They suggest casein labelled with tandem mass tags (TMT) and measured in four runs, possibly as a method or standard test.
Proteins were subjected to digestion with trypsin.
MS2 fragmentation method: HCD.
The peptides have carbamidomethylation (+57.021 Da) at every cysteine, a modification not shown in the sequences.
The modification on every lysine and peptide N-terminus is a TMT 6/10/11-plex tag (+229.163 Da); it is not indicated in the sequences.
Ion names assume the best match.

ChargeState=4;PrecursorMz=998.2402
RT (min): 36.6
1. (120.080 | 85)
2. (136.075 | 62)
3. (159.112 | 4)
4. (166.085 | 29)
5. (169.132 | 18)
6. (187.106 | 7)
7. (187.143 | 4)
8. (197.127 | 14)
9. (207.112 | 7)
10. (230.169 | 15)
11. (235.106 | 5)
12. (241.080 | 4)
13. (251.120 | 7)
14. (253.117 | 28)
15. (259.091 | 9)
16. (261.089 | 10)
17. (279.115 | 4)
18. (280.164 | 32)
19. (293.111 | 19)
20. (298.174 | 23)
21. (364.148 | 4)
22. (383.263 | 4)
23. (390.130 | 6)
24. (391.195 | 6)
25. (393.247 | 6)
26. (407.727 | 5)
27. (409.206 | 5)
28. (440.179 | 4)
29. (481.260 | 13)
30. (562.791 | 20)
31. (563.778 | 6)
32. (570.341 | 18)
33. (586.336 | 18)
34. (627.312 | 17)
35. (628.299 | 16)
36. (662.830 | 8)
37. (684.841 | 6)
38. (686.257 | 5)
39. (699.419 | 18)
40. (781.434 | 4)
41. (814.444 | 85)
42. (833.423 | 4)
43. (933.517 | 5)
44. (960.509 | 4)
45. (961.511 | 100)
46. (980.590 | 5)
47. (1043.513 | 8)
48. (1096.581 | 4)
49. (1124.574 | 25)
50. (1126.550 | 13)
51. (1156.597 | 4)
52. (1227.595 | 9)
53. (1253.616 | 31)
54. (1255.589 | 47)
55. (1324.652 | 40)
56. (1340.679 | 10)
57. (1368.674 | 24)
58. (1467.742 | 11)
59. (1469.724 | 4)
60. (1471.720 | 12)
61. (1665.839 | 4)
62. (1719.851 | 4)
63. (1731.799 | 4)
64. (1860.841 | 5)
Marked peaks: 120.080 immonium F, 136.075 immonium Y, 159.112 int. VS-CO, 166.085 y1, 169.132 int. PV-CO, 187.106 int. VS, 197.127 int. PV, 230.169 cleaved tag, 235.106 y2-H2O, 241.080 int. EE-H2O, 251.120 int. FM-CO, 253.117 y2, 259.091 int. EE, 261.089 int. ME, 279.115 int. FM, 280.164 int. PVT-H2O, 293.111 int. YE, 298.174 int. PVT, 364.148 int. YEA, 390.130 int. MEE, 440.179 int. FYE, 570.341 int. PDK, 586.336 b3, 686.257 int. PNSEEE, 699.419 b4, 781.434 int. PDKPN, 814.444 b5, 933.517 a6, 961.511 b6, 1096.581 a7, 1124.574 b7, 1253.616 b8, 1324.652 b9, 1471.720 b10, 1719.851 y13, 1731.799 b12, 1860.841 b13
Best hit: LNEIDFYEAFMEEPVTIPDKPNSEEEIVSF, 0.90
PTMs: only the fixed ones
Chemical formula: C176[13C]8H275N35[15N]2O59S
Monoisotopic mass: 3988.9586 Da
Error: -6.7 ppm